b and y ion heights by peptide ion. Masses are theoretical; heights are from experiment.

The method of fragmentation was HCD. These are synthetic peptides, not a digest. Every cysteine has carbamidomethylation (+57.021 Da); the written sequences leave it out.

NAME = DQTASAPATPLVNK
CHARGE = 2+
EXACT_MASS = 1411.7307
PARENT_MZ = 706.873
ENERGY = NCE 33
No.	mz	relative abundance	ion
1	147.113	2	y1
2	244.093	60	b2
3	261.156	20	y2
4	345.140	23	b3
5	360.224	9	y3
6	416.178	4	b4
7	420.253	6	y8 2+
8	473.308	2	y4
9	503.210	4	b5
10	570.361	63	y5
11	574.247	3	b6
12	671.409	12	y6
13	742.446	3	y7
14	839.499	100	y8
15	910.536	21	y9
16	997.568	37	y10
17	1068.605	18	y11
18	1169.652	16	y12

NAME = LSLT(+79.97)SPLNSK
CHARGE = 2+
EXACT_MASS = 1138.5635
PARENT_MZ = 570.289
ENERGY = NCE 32
No.	mz	relative abundance	ion
1	147.113	16	y1
2	201.123	67	b2
3	234.145	19	y2
4	279.666	5	y5 2+
5	348.188	28	y3
6	461.272	8	y4
7	470.231	8	y8 2+
8	513.747	10	y9 2+
9	558.325	100	y5
10	645.357	75	y6
11	826.371	12	y7
12	939.455	9	y8
13	1026.487	27	y9

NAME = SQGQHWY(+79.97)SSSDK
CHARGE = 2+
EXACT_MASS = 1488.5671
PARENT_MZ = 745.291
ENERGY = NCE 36
No.	mz	relative abundance	ion
1	147.113	81	y1
2	216.098	91	b2
3	262.140	67	y2
4	273.119	32	b3
5	349.172	42	y3
6	401.178	17	b4
7	436.204	27	y4
8	523.236	49	y5
9	538.237	48	b5
10	545.206	49	y8 2+
11	637.746	31	y10 2+
12	724.316	36	b6
13	766.266	67	y6
14	952.345	100	y7
15	967.346	29	b7
16	1054.378	17	b8
17	1089.404	61	y8
18	1141.410	4	b9
19	1274.484	25	y10
20	1343.469	15	b11

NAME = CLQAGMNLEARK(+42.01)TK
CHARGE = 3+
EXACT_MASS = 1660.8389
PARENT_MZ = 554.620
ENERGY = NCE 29
No.	mz	relative abundance	ion
1	147.113	7	y1
2	248.160	4	y2
3	274.122	30	b2
4	323.206	5	y5 2+
5	402.181	16	b3
6	444.269	1	y7 2+
7	473.218	3	b4
8	501.291	11	y8 2+
9	566.811	9	y9 2+
10	574.367	3	y4
11	595.322	59	y10 2+
12	630.840	94	y11 2+
13	645.404	7	y5
14	694.869	100	y12 2+
15	751.411	16	y13 2+
16	774.447	12	y6
17	887.531	6	y7
18	1001.574	6	y8
19	1189.636	6	y10
20	1260.673	1	y11